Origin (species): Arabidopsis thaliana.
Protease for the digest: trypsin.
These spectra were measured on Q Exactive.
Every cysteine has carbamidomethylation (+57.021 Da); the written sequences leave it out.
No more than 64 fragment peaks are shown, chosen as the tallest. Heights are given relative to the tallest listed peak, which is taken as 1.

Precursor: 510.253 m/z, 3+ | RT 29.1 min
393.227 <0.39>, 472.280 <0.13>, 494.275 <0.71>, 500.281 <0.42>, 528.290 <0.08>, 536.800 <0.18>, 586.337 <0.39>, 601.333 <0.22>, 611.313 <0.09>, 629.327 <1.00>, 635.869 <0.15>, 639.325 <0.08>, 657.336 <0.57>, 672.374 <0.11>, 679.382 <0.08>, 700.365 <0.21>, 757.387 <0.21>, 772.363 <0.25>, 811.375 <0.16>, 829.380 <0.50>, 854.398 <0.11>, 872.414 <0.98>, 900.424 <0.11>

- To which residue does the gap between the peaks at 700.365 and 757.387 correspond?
  The residue mass of glycine (G) is 57.021, which matches the gap of 57.022.

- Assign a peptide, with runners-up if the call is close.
  RLTEEAGDYTAFR
Probability correct: 99%
Lower-ranked matches: none in contention

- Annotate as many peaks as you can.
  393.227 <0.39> [y3], 472.280 <0.13> [?], 494.275 <0.71> [y4], 500.281 <0.42> [b4], 528.290 <0.08> [?], 536.800 <0.18> [?], 586.337 <0.39> [?], 601.333 <0.22> [a5], 611.313 <0.09> [b5-18], 629.327 <1.00> [b5], 635.869 <0.15> [?], 639.325 <0.08> [y5-18], 657.336 <0.57> [y5], 672.374 <0.11> [a6], 679.382 <0.08> [?], 700.365 <0.21> [b6], 757.387 <0.21> [b7], 772.363 <0.25> [y6], 811.375 <0.16> [y7-18], 829.380 <0.50> [y7], 854.398 <0.11> [b8-18], 872.414 <0.98> [b8], 900.424 <0.11> [y8]

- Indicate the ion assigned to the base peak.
  m/z 629.327 is b5: the first 5 residues (RLTEE), charge 1+.

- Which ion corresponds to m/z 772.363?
  m/z 772.363: y6, the last 6 residues (DYTAFR), charge 1+.

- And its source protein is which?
  DEAD-box ATP-dependent RNA helicase 3, chloroplastic (RH3, Q8L7S8), residues 163 to 175; it is shared, with other genes numbering 3.

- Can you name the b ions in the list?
  b4, b5, b6, b7 and b8.